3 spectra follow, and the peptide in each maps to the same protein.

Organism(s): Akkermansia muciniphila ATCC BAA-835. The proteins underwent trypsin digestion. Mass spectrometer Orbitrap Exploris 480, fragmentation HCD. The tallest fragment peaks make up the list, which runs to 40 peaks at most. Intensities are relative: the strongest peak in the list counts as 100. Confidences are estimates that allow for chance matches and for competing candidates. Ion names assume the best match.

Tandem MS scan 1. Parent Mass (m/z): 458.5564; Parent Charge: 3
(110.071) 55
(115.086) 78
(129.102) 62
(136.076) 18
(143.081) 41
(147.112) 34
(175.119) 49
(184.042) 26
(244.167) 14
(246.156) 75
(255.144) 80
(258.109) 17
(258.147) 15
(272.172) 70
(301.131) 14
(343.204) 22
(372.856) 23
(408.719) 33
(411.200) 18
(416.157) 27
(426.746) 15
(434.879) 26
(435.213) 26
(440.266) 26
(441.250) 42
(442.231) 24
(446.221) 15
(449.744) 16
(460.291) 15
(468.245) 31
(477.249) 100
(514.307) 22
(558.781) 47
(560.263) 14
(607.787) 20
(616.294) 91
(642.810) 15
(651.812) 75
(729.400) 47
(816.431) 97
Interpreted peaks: 175.12 (y1+ +R); 272.17 (y2+ +P); 514.31 (y4+ +NK); 729.40 (y7+ +GSA); 816.43 (y8+ +S); 408.72 (y8++); 477.25 (y9++ +H); 558.78 (y10++ +Y); 372.86 (y10+++); 616.29 (y11++ +D); 411.20 (y11+++); 651.81 (y12++ +A); 434.88 (y12+++); 143.08 (b2+ +AA); 258.11 (b3+ +D); 255.14 (y2-NH3+); 468.25 (y9-H2O++); 607.79 (y11-NH3++); 642.81 (y12-H2O++); 115.09 (a2+); 301.13 (int. YH); 416.16 (int. DYH); 110.07 (imm H); 136.08 (imm Y); 435.21 (y12+++ iso1)
Peptide call: AADYHSGSANKPR
Conf.: very strong, 99%

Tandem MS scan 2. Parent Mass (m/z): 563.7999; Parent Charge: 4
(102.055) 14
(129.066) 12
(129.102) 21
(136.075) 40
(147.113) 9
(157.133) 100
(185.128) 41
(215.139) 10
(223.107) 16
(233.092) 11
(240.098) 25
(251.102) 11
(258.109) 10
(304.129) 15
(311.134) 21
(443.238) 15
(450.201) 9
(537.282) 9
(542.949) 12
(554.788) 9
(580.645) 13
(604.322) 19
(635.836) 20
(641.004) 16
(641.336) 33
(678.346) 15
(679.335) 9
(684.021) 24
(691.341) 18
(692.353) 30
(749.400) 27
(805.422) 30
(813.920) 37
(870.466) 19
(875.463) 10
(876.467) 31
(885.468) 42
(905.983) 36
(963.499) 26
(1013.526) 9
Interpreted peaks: 147.11 (y1+ +K); 885.47 (y7+); 443.24 (y7++); 1013.53 (y8+ +Q); 635.84 (y10++ +EK); 749.40 (y12++ +NI); 813.92 (y13++ +E); 542.95 (y13+++); 870.47 (y14++ +L); 580.65 (y14+++); 905.98 (y15++ +A); 604.32 (y15+++); 185.13 (b2+ +AL); 129.10 (y1-H2O+); 157.13 (a2+); 240.10 (int. EQ-H2O); 258.11 (int. EQ); 102.06 (imm E); 136.08 (imm Y)
Peptide call: ALEQALENIEKQPGYRHQK
Conf.: very strong, 99%

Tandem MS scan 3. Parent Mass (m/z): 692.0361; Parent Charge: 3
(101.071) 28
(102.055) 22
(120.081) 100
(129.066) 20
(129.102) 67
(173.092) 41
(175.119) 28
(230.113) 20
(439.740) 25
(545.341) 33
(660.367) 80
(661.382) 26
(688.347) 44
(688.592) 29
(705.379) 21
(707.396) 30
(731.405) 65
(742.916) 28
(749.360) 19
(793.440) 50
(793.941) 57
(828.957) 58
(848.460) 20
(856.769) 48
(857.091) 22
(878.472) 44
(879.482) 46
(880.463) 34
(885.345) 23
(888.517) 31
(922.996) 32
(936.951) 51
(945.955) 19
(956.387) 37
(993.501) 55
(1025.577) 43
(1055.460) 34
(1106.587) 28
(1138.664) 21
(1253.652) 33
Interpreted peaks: 661.38 (y6+); 888.52 (y8+ +NI); 1025.58 (y9+ +H); 1138.66 (y10+ +L); 707.40 (y12++ +FQ); 742.92 (y13++ +A); 793.44 (y14++ +T); 828.96 (y15++ +A); 879.48 (y16++ +T); 923.00 (y17++ +S); 129.07 (b2+ +GA); 230.11 (b3+ +T); 129.10 (y1-H2O+); 101.07 (a2+); 120.08 (imm F); 793.94 (y14++ iso1)
Peptide call: GATSTATAFQLHNILNSSLK
Conf.: very strong, 99%
Further peaks fit a co-eluting peptide: EACDDGRGVAVTGKGVFLDFADEIKR [z=4] - 175.12 (y1+); 545.34 (y4+); 660.37 (y5+); 731.41 (y6+); 878.47 (y7+); 993.50 (y8+); 1106.59 (y9+); 1253.65 (y10+)

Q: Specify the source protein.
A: Glycosyl transferase family 51 (Amuc_2122, B2UPQ3).

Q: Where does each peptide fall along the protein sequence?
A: ALEQALENIEKQPGYRHQK (330-348), AADYHSGSANKPR (349-361), GATSTATAFQLHNILNSSLK (575-594).

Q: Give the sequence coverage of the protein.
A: The sequence coverage is 52 of 829 residues, equal to 6%.